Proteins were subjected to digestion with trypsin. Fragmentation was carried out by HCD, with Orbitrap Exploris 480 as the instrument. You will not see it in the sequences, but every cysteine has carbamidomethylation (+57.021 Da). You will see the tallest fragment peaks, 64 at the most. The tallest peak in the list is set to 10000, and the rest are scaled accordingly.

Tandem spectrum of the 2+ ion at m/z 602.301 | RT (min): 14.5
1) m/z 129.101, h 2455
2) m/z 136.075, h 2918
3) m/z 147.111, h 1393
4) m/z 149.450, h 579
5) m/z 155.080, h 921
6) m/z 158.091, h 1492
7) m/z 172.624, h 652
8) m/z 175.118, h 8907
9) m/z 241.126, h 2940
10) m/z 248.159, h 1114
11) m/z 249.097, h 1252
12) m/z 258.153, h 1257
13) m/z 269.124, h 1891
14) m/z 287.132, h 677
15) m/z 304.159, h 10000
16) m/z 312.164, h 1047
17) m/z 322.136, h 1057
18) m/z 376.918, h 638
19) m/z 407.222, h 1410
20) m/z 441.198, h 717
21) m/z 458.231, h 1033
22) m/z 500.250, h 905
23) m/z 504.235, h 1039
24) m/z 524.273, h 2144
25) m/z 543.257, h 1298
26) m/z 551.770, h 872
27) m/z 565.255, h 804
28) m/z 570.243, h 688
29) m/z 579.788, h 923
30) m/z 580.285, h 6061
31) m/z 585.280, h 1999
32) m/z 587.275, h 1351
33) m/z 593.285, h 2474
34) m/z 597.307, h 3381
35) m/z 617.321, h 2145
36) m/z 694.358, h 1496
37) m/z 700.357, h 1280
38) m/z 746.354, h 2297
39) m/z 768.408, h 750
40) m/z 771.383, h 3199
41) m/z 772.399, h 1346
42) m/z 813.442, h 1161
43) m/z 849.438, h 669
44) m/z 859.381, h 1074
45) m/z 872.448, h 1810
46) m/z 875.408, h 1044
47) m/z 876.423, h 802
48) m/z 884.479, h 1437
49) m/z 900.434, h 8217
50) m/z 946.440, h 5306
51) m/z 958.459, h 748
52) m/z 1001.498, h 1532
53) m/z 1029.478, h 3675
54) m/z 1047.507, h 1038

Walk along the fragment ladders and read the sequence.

A neutral mass of 1202.587 Da follows from the precursor at m/z 602.301 with charge 2+.

The y-ion series, read from the C-terminus, with a start of 19.018 (water plus a proton):
y1 175.118: +156.100 = R
y2 304.159: +129.041 = E
y4 504.235: +200.076 = perhaps A + E (order unknown)
y5 617.321: +113.086 = L/I
y6 746.354: +129.033 = E
y7 875.408: +129.054 = E
y8 946.440: +71.032 = A
Delta mass, final y ion to intact peptide (MH+): 257.15 = perhaps E + K, or R + T (order unknown)

The b series goes from the N-terminus, and its starting value is a proton (1.007):
b2 258.153: +257.146 = perhaps E + K, or R + T (order unknown)
b4 458.231: +200.078 = perhaps A + E (order unknown)
b5 587.275: +129.044 = E
b6 700.357: +113.082 = L/I
b8 900.434: +200.077 = perhaps A + E (order unknown)
b9 1029.478: +129.044 = E
The last b ion falls 156.11 short of MH+ minus water, which corresponds to R

So far the sequence reads [257.146 Da]AEEL[200.077 Da]ER, with masses in place of the unread parts. Read L as L or I.

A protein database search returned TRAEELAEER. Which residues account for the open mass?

Gap 257.146 -> TR (257.149)
Gap 200.077 -> AE (200.080)
The peptide's calculated mass is 1202.589 Da.

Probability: 0.99
What each peak is:
158.091,y1-NH3
175.118,y1
241.126,b2-NH3
258.153,b2
287.132,y2-NH3
304.159,y2
312.164,b3-NH3
458.231,b4
504.235,y4
543.257,y9-NH3++
551.770,y9++
570.243,b5-NH3
587.275,b5
593.285,parent-H2O++
617.321,y5
700.357,b6
746.354,y6
875.408,y7
900.434,b8
946.440,y8
1029.478,b9